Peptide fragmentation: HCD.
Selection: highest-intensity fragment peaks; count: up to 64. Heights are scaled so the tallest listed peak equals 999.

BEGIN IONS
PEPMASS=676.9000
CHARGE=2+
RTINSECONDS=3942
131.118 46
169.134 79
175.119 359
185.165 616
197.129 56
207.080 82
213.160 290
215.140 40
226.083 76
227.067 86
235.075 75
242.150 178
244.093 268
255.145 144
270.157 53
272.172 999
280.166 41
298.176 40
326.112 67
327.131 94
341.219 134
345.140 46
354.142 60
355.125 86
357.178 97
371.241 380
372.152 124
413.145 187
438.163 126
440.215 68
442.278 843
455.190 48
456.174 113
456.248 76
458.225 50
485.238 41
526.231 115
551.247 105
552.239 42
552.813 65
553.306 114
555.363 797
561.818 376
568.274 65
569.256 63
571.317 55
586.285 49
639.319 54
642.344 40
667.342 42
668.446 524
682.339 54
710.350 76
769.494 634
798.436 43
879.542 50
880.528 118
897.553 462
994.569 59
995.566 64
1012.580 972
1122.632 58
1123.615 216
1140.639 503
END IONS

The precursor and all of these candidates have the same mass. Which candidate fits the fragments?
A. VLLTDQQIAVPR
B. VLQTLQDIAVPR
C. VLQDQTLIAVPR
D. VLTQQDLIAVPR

C fits best.

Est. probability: 0.99
Fragment ions: 272.17 y2, 1012.58 y9, 442.28 y4, 555.36 y5, 769.49 y7, 185.17 a2, 668.45 y6, 1140.64 y10, 897.55 y8, 371.24 y3, 561.82 y10-H2O²⁺, 175.12 y1, 213.16 b2, 244.09 internal QD, 1123.62 y10-NH3, 242.15 internal LQ, 255.15 y2-NH3, 341.22 b3, 372.15 internal QDQ, 880.53 y8-NH3, 357.18 internal LQD, 327.13 internal DQT-H2O, 169.13 internal VP-CO, 456.25 b4, 995.57 y9-H2O isotope, 994.57 y9-H2O, 1122.63 y10-H2O, 197.13 internal VP, 879.54 y8-H2O, 458.23 internal DQTL, 345.14 internal DQT, 798.44 b7, 667.34 b6-H2O, 485.24 internal LQDQ, 215.14 internal TL